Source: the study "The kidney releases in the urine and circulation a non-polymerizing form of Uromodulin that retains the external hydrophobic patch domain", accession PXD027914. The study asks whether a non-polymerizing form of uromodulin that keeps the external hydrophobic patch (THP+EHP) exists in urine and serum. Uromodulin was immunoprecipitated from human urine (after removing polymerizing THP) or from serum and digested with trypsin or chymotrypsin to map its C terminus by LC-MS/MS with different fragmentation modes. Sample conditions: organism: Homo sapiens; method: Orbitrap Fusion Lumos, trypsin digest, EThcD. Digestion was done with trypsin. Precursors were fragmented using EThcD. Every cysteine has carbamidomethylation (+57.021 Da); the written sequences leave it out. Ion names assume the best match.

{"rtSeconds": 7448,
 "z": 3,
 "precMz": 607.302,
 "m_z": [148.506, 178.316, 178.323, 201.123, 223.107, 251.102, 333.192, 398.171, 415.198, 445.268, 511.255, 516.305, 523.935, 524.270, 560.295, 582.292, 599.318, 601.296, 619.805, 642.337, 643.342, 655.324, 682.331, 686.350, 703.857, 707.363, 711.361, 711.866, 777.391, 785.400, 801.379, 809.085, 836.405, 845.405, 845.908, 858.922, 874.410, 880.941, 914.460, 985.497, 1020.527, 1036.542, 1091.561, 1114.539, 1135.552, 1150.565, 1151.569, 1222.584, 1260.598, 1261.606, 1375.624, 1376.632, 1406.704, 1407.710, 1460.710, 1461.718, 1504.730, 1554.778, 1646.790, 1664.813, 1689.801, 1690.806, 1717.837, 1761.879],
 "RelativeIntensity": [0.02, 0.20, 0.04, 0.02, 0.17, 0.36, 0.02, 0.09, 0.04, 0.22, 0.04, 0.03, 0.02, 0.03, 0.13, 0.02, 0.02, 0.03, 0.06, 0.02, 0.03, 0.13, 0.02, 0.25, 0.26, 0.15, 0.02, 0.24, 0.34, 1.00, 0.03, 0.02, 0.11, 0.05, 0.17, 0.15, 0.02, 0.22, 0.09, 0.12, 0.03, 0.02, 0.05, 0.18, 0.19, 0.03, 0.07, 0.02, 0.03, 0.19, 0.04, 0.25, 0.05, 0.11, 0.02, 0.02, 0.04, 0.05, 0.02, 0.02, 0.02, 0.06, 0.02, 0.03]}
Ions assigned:
333.192: y2 +WK
1036.542: y8
1151.569: y9 +D
619.805: y10^2+ +S
655.324: y11^2+ +A
711.866: y12^2+ +L
785.400: y13^2+ +F
523.935: y13^3+
445.268: z3 +KWK
560.295: z4 +D
707.363: z5 +F
836.405: z6 +E
1020.527: z8 +IA
1135.552: z9 +D
1222.584: z10 +S
1406.704: z12 +LA
703.857: z12^2+
777.391: z13^2+ +F
858.922: z14^2+ +Y
251.102: b2 +SY
398.171: b3 +F
511.255: b4 +L
582.292: b5 +A
415.198: c3 +SYF
599.318: c5 +LA
686.350: c6 +S
801.379: c7 +D
914.460: c8 +I
985.497: c9 +A
1114.539: c10 +E
1261.606: c11 +F
1376.632: c12 +D
1504.730: c13 +K
1690.806: c14 +W
845.908: c14^2+
1407.710: z12+H
1554.778: z13+H
1717.837: z14+H
1260.598: c11-H
1375.624: c12-H
1689.801: c14-H
223.107: a2
601.296: precursor-H2O^3+
524.270: y13^3+ iso1
Peptide candidates:
- SYFLASDIAEFDKWK | 50%
- SYFIASDIAEFDKWK | 50%